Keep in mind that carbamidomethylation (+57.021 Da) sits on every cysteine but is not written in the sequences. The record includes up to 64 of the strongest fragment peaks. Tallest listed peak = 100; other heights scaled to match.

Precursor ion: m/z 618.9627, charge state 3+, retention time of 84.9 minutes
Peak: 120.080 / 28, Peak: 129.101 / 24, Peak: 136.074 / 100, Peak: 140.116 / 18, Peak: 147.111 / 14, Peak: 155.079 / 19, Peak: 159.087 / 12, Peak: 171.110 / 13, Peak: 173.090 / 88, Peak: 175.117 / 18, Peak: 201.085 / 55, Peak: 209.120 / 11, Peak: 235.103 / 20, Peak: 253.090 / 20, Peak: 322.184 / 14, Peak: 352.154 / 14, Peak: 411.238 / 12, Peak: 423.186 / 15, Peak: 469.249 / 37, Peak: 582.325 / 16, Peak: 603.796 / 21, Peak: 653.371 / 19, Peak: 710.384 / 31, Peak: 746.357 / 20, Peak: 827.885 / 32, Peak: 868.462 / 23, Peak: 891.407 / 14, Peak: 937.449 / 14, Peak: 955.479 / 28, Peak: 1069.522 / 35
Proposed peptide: AEYAVDHNSGTGAIFFR (prob. 99%)
PTMs: none; Share of listed intensity explained: 81%
Labelled peaks:
F immonium 120.080
Y immonium 136.074
internal-AV 171.110
a2 173.090
y1 175.117
b2 201.085
internal-YA 235.103
internal-DH 253.090
y2 322.184
internal-VDH 352.154
y3 469.249
y4 582.325
y11++ 603.796
y5 653.371
y6 710.384
y14++ 746.357
y15++ 827.885
y8 868.462
y9 955.479
y10 1069.522

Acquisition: Protease for the digest: trypsin. Mass spectrometer: Orbitrap Exploris 480. Fragmentation method: HCD.